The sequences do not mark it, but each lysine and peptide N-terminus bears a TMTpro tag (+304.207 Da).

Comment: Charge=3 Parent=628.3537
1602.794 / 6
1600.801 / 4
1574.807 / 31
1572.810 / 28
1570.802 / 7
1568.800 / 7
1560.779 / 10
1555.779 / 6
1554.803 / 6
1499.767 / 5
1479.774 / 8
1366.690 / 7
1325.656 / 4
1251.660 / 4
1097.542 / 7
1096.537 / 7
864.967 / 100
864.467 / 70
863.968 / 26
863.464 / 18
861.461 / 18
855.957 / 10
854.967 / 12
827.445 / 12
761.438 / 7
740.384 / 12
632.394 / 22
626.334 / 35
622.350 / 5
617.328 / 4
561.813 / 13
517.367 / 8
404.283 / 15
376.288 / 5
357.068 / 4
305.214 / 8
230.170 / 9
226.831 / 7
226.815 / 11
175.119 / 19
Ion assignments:
ion	m/z
y1	175.119
y7(2+)	561.813
y8	1251.660
y8(2+)	626.334
y9	1366.690
y10	1479.774
y10(2+)	740.384
b1	404.283
b2	517.367
b3	632.394
b4	761.438
b10(2+)	854.967
y8-H2O(2+)	617.328
a1	376.288
precursor-H2O(3+)	622.350
cleaved tag	305.214
Rank 1: VLDEGTQKNDR
Probability correct: 0.99
Modified residues: only the fixed ones | Formula: C67[13C]14H137N19[15N]4O27 | Precursor mass error: -0.7 ppm | Explained intensity: 31% | Bonds covered: 5 of 10 | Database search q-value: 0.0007 | Observed mass: 1882.039 Da | Order not shown by the fragments: G5-D10

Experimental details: Digest: trypsin. The instrument was Orbitrap Fusion Lumos.